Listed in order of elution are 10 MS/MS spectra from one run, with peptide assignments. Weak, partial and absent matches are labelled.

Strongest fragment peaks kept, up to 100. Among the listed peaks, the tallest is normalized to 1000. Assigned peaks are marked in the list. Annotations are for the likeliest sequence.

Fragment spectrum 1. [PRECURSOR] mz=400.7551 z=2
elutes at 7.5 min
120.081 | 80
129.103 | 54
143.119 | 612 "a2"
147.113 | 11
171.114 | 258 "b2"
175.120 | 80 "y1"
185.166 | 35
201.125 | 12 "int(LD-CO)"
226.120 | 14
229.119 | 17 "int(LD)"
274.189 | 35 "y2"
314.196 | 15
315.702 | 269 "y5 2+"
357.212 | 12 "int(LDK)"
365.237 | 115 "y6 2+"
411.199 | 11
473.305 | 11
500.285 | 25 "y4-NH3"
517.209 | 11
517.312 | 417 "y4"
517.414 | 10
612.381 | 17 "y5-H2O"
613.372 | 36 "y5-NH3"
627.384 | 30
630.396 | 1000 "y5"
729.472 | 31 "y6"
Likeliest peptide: AVLDKVR [0.85]
Backbone bonds with an ion: 5 of 6

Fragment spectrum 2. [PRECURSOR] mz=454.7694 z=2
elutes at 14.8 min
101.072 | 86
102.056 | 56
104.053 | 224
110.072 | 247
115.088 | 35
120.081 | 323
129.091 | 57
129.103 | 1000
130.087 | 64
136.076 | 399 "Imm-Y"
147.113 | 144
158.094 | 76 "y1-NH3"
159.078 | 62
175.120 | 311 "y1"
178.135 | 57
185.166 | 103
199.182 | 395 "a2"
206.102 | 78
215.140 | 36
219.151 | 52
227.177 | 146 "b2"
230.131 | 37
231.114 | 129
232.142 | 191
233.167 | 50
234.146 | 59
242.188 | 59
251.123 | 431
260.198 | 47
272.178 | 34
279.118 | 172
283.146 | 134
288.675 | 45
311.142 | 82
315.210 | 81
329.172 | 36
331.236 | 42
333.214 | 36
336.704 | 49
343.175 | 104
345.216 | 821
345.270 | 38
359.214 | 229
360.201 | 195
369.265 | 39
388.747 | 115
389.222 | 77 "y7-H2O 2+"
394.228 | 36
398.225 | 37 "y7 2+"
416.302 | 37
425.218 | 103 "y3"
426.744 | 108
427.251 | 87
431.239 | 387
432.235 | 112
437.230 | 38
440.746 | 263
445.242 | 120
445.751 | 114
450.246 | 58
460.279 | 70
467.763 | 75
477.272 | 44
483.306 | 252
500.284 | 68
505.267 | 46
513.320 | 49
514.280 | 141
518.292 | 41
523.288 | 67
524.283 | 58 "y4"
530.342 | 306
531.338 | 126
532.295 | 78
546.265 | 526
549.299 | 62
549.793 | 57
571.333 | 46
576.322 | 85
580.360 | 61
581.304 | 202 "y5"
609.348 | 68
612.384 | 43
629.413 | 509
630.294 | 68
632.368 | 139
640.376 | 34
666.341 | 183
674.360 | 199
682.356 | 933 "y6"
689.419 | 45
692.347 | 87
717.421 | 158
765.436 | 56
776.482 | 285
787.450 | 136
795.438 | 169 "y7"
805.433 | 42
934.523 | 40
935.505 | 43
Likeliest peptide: ILTGVYSR [0.85]; else MFVNLKR isolated at M+1 [0.05]
More than one peptide fits the precursor and some of the fragments.
Backbone bonds with an ion: 6 of 7
Apparently also in the isolation window: LVRNPHYFLKDAQGR (4+, m/z 454.25): 232.142 (y2), 360.201 (y3), 369.265 (b3), 431.239 (y4), 483.306 (b4), 546.265 (y5), 580.360 (b5), 674.360 (y6), 717.421 (b6), 787.450 (y7), 934.523 (y8)

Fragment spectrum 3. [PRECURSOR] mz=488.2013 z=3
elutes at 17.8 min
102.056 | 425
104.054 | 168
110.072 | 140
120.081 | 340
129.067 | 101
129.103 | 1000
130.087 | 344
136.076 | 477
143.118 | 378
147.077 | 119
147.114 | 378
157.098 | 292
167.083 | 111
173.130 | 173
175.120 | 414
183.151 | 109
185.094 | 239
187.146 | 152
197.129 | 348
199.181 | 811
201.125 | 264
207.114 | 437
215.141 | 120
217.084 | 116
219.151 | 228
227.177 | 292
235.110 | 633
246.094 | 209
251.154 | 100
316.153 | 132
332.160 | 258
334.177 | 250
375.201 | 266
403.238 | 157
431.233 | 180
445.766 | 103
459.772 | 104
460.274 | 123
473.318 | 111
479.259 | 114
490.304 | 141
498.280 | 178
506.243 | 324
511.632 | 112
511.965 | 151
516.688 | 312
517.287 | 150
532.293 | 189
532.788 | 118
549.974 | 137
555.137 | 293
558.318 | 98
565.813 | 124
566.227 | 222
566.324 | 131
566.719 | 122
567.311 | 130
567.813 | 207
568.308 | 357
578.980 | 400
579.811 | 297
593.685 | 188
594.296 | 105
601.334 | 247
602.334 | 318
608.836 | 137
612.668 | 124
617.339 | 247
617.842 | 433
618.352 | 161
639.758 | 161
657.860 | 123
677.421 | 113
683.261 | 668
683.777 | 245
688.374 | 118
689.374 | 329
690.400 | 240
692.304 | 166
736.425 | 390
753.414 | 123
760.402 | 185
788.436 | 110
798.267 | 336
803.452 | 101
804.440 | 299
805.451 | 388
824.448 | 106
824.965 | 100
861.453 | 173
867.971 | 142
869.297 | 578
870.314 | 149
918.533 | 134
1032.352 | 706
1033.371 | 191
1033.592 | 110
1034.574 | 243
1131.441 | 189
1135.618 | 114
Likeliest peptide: unknown

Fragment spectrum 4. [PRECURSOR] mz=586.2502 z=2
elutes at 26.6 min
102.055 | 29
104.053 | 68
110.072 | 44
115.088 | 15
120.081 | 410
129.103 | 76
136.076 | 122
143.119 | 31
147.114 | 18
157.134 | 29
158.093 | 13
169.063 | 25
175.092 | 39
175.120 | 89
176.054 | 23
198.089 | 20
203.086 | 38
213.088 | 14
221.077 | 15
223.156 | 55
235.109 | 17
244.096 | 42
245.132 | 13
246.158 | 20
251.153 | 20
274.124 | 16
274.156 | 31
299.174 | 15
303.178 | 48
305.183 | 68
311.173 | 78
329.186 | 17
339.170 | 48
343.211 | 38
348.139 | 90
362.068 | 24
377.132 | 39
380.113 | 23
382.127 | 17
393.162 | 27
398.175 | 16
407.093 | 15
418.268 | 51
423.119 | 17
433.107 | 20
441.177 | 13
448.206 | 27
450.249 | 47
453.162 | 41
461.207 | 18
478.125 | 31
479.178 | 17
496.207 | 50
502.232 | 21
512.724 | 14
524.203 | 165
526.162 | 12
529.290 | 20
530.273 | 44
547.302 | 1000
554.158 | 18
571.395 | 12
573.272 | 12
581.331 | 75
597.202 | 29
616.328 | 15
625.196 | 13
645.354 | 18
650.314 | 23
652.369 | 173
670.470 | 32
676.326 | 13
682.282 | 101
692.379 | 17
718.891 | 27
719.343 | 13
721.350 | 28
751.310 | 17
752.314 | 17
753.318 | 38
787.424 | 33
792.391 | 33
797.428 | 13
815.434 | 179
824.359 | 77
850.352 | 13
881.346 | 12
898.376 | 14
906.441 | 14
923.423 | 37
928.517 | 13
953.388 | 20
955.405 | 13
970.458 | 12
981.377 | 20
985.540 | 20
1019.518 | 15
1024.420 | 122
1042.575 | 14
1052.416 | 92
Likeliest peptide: not identified
Some peaks fit a peptide that may have been co-isolated: EGGLYAYLGTK (2+, m/z 586.31): 147.114 (y1), 305.183 (y3), 418.268 (y4), 581.331 (y5), 652.369 (y6), 815.434 (y7), 928.517 (y8), 985.540 (y9)

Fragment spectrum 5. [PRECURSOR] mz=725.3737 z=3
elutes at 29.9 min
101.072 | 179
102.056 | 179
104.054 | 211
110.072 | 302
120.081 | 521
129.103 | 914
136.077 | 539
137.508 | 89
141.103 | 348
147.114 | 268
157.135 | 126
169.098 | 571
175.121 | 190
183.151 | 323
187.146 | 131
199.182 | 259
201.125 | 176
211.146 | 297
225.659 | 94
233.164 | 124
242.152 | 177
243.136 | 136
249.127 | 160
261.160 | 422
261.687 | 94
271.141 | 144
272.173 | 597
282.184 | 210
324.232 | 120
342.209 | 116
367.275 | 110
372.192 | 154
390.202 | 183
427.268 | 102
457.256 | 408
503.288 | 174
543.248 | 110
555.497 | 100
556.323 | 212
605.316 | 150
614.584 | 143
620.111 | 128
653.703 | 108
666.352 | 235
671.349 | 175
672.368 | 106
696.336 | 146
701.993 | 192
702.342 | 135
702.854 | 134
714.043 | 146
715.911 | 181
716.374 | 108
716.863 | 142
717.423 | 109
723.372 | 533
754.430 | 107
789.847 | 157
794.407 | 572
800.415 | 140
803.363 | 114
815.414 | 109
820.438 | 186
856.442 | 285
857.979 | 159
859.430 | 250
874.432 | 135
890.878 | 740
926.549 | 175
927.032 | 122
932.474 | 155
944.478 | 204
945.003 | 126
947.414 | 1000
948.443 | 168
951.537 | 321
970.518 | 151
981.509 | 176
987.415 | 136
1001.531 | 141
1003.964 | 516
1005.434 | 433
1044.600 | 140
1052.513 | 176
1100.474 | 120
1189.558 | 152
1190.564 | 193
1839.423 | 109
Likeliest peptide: unknown

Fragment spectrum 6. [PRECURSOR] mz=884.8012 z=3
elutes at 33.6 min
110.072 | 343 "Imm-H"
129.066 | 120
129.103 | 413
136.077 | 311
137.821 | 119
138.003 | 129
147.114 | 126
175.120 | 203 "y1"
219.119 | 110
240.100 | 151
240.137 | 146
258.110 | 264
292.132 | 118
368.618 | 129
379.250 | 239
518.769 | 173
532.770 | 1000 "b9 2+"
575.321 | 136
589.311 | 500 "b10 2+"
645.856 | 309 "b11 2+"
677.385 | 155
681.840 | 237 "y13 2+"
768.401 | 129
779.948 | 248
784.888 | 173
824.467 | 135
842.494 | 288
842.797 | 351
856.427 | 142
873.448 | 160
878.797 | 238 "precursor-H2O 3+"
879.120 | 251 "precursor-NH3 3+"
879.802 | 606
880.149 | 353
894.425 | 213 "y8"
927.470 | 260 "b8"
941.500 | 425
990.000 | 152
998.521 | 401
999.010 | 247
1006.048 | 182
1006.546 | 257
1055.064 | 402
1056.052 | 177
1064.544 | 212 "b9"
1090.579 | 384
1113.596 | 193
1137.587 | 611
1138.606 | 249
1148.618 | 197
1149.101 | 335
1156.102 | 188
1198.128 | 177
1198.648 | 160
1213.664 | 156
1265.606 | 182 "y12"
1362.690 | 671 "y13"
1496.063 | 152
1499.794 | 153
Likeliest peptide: LRDWGGELHILPNGSISGVTNFNR [0.90]
Backbone bonds with an ion: 7 of 23

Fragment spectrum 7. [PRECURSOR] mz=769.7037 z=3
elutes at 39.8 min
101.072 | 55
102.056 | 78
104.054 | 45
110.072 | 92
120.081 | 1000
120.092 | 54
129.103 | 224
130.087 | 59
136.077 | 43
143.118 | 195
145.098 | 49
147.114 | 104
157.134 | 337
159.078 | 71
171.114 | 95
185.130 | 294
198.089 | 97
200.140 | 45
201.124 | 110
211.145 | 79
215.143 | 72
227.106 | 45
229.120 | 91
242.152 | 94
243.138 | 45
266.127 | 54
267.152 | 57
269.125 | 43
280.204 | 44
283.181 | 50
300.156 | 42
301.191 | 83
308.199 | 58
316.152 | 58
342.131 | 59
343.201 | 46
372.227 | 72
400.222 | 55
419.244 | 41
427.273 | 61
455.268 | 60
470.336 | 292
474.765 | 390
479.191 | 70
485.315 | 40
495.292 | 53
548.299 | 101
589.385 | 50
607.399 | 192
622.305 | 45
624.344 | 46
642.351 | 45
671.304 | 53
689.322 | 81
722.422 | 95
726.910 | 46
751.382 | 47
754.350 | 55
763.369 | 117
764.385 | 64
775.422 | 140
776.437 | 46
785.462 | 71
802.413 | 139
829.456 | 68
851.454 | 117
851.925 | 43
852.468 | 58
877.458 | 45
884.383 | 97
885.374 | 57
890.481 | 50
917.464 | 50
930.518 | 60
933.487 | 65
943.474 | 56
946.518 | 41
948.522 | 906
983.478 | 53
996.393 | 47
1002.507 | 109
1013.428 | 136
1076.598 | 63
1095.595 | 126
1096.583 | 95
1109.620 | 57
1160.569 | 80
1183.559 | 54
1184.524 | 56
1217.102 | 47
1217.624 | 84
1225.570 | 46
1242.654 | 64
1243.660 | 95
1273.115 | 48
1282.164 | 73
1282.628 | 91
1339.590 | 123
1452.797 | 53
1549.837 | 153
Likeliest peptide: none found
Some peaks fit a peptide that may have been co-isolated: LAGTGIEIENMMHQPPLFFPEDHPLIK (4+, m/z 769.40): 147.114 (y1), 185.130 (b2), 242.152 (b3), 470.336 (y4), 722.422 (y6), 1242.654 (y10), 1452.797 (y12), 1549.837 (y13)

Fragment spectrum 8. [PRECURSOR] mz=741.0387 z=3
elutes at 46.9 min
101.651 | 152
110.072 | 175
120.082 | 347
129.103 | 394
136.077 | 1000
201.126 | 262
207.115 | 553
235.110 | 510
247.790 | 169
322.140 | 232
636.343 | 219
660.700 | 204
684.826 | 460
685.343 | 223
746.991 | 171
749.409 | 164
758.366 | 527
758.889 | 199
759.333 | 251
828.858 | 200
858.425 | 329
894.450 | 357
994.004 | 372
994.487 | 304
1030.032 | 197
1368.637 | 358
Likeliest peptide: none found

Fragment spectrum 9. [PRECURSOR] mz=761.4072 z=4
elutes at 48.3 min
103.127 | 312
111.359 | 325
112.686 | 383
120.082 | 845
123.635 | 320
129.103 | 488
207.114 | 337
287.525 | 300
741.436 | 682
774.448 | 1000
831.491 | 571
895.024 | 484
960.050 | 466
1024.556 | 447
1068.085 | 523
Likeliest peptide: not identified

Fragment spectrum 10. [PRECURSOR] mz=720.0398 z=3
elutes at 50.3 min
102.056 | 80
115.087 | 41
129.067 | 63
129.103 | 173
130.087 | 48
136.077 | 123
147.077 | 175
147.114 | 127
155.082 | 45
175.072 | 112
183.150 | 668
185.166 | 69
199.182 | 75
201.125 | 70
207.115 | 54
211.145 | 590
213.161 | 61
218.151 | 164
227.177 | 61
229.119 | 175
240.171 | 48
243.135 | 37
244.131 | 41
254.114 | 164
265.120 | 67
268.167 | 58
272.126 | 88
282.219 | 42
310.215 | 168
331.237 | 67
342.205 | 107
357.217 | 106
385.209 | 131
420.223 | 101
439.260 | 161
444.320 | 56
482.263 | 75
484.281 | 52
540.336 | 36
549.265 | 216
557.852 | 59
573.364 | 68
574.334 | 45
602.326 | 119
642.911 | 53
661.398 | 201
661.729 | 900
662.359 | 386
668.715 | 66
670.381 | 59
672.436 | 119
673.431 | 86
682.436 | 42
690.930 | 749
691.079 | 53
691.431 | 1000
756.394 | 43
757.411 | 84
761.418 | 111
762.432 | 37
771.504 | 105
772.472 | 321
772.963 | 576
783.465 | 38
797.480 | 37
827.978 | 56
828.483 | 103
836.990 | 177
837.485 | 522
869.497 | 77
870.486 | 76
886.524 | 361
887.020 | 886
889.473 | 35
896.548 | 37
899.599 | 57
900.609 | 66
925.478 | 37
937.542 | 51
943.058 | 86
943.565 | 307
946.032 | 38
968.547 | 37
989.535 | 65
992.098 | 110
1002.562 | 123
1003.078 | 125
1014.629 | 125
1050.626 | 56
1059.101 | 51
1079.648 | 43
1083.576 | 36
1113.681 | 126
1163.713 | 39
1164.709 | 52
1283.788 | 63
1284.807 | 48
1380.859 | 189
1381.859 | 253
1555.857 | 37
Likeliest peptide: no peptide assigned
Some peaks fit a peptide that may have been co-isolated: SSPLVEYPGIVDKVVELLAK (3+, m/z 719.42): 147.114 (y1), 175.072 (b2), 218.151 (y2), 272.126 (b3), 331.237 (y3), 385.209 (b4), 444.320 (y4), 573.364 (y5), 1113.681 (y10), 1283.788 (y12)

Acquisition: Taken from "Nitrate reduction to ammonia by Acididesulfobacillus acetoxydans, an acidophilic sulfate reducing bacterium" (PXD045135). Sampled organism(s): Acididesulfobacillus acetoxydans. Experimental condition: strain: DSM 29876; material: cells; medium: anoxic basal medium with glycerol and yeast extract; time: mid-exponential phase; treatment: nitrate as electron acceptor (20 mM nitrate). The protein sample was treated with trypsin for digestion. MS instrument: Orbitrap Exploris 480 | fragmentation: HCD.